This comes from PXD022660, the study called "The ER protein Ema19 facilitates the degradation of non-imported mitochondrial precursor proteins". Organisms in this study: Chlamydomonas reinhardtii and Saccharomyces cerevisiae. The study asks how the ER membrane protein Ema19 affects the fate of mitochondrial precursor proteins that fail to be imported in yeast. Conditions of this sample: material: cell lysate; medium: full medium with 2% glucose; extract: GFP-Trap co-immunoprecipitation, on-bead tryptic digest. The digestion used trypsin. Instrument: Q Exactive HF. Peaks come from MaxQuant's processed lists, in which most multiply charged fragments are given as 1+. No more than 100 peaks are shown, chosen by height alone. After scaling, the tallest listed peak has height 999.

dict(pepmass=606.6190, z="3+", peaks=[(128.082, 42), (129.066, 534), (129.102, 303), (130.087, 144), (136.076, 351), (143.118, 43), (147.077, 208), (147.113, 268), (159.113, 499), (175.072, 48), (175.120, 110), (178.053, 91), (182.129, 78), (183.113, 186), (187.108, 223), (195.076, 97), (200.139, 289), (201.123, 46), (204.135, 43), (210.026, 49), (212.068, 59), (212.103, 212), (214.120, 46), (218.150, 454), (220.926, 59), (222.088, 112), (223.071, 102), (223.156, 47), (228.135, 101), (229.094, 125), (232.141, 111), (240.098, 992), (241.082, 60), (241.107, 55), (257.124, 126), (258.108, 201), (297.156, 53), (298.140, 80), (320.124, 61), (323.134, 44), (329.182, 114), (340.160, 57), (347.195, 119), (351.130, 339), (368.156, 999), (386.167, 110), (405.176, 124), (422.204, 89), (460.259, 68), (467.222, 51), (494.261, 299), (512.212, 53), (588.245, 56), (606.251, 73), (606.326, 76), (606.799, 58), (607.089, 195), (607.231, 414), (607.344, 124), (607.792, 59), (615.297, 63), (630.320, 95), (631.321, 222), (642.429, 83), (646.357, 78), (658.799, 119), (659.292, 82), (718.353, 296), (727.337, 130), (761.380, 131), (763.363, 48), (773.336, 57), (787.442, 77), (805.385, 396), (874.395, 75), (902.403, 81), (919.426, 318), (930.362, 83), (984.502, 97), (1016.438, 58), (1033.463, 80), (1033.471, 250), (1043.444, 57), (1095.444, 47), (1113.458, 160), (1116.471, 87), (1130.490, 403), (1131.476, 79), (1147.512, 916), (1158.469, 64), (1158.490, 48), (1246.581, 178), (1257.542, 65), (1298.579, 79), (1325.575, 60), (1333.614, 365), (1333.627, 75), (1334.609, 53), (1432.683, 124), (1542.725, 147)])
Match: EQQVSVNNNSSHFEAK (confidence 99%)
Elemental formula: C75H116N24O29; Monoisotopic mass: 1816.8340 Da; Matched intensity: 60%; Bond coverage: 14 of 15; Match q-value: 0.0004; Protein's organism: Saccharomyces cerevisiae; Order not shown by the fragments: E1-Q2
Fragment matches: 129.102 -> y(1)-18, 130.087 -> y(1)-17, 147.077 -> internal-SS-28, 147.113 -> y(1), 159.113 -> internal-VS-28, 175.072 -> internal-SS, 187.108 -> internal-VS, 200.139 -> y(2)-18, 201.123 -> y(2)-17, 214.120 -> internal-VN, 218.150 -> y(2), 228.135 -> internal-QV, 229.094 -> internal-NN, 240.098 -> b(2)-18, 241.082 -> b(2)-17, 257.124 -> internal-QQ, 258.108 -> b(2), 329.182 -> y(3)-18, 347.195 -> y(3), 368.156 -> b(3)-18, 386.167 -> b(3), 467.222 -> b(4)-18, 494.261 -> y(4), 631.321 -> y(5), 658.799 -> y(12)-17^2+, 718.353 -> y(6), 805.385 -> y(7), 902.403 -> y(8)-17, 919.426 -> y(8), 1016.438 -> y(9)-17, 1033.471 -> y(9), 1130.490 -> y(10)-17, 1147.512 -> y(10), 1246.581 -> y(11), 1333.614 -> y(12), 1334.609 -> y(12) 13C, 1432.683 -> y(13), 1542.725 -> y(14)-18